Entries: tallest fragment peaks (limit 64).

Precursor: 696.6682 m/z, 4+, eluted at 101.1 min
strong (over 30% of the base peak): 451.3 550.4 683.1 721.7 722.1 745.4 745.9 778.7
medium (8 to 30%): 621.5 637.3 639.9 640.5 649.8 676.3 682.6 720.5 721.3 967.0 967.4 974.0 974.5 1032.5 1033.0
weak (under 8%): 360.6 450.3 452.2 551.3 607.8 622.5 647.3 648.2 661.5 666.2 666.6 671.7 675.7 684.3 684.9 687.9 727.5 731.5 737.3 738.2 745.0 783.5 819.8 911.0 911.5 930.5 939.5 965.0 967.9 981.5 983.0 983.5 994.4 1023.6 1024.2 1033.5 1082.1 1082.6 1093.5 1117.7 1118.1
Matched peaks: 451.3 y1 +K(tmtpro) | 550.4 y2 +V | 621.5 y3 +A | 720.5 y4 +V | 731.5 b4 | 727.5 b11^2+ | 911.0 b14^2+ +HTE | 983.0 b16^2+ +GS | 1032.5 b17^2+ +V | 1117.7 b19^2+ +VA | 974.0 b16-H2O^2+ | 452.2 y1 isotope | 551.3 y2 isotope | 622.5 y3 isotope
Best match: (tmtpro)-VDLVPSLLAQLHTEGSVVAVK(tmtpro) - almost certain
Molecular formula: C114[13C]14H217N27[15N]4O36; Error: -0.6 ppm; Matched intensity: 25%; Backbone bonds with an ion: 8 of 20; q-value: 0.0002; Species: Streptomyces formicae; Precursor neutral mass: 2782.644 Da; Order not shown by the fragments: V1-V4, P5-L11, H12-E14, G15-S16

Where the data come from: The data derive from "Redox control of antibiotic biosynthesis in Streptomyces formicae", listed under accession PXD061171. Sample from Streptomyces formicae. Sample conditions: material: whole-cell biomass; medium: SFM agar; time: 5 days growth. The proteins underwent trypsin digestion. Acquired on Orbitrap Eclipse with CID. Fragment tolerance: 0.5 m/z.